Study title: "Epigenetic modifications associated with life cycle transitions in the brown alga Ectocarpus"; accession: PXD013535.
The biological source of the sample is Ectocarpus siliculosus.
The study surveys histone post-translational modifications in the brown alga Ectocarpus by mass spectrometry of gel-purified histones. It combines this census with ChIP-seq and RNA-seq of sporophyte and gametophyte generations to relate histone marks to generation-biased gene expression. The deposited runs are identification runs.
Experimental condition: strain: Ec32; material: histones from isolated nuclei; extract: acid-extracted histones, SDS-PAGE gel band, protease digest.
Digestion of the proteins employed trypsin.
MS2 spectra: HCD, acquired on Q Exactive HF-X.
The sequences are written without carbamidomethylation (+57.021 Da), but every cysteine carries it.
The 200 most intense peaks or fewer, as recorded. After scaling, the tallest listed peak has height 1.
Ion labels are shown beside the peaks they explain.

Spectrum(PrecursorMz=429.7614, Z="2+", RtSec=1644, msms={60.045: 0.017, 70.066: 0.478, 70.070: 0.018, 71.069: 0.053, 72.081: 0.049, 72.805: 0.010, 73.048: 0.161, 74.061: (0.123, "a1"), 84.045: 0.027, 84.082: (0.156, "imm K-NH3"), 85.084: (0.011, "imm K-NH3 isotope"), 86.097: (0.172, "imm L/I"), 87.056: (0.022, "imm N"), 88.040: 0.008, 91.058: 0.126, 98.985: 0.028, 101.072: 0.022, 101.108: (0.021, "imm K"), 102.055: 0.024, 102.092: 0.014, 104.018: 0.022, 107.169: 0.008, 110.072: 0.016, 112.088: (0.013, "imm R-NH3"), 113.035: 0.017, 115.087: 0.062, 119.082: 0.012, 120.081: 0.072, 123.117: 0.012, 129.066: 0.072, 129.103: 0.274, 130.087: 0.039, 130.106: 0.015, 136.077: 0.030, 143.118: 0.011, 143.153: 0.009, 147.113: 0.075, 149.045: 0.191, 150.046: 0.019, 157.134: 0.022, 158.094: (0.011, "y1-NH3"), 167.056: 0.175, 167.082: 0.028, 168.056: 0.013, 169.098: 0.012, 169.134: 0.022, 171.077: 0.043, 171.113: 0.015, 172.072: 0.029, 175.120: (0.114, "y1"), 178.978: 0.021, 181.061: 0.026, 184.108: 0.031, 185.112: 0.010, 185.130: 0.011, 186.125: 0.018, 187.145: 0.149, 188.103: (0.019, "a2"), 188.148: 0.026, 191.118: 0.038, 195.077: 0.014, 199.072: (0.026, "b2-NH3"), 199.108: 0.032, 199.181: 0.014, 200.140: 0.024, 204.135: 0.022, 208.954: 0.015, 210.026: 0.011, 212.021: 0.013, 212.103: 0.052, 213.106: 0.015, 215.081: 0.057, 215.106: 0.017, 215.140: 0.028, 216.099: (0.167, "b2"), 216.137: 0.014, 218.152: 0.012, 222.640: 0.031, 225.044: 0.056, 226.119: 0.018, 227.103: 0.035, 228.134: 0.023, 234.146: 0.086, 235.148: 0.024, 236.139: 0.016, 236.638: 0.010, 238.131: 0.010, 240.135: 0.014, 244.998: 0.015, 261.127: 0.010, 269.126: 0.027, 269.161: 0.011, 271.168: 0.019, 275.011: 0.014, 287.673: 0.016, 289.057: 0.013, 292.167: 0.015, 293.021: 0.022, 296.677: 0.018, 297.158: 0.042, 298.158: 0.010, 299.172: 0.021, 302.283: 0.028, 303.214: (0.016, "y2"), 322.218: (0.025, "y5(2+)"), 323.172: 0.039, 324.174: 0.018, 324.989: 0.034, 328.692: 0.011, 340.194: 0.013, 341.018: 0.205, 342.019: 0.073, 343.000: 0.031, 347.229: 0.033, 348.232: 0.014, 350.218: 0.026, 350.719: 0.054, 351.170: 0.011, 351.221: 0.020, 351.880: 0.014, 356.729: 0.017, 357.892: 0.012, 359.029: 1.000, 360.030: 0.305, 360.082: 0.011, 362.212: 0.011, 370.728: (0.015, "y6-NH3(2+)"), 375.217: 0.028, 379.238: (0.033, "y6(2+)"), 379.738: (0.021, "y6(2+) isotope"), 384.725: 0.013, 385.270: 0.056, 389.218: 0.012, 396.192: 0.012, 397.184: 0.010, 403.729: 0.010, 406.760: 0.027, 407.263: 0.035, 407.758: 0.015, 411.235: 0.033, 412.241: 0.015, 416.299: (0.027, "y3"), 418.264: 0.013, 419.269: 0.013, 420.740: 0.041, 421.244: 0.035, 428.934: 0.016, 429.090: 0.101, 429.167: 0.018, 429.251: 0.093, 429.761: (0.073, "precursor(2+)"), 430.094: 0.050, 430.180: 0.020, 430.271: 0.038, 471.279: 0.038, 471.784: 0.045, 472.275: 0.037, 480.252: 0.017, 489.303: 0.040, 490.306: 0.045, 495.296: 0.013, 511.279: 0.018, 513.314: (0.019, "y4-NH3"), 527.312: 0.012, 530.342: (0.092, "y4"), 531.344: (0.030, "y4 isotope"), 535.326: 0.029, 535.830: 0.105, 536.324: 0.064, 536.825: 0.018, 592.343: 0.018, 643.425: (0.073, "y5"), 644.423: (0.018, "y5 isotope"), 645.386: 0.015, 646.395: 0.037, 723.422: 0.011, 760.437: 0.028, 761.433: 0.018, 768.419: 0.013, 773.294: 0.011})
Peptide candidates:
1. TNLNIKR | 90%
Elemental formula: C36H67N13O11 | Mass error: -0.1 ppm | Cleavages seen: 6 of 6 | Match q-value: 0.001 | Protein match: Small ribosomal subunit protein uS13c (rps13, D1J733) | Organism: Ectocarpus siliculosus | Termini: one end was not made by the enzyme | Order not fixed by the main ion series: none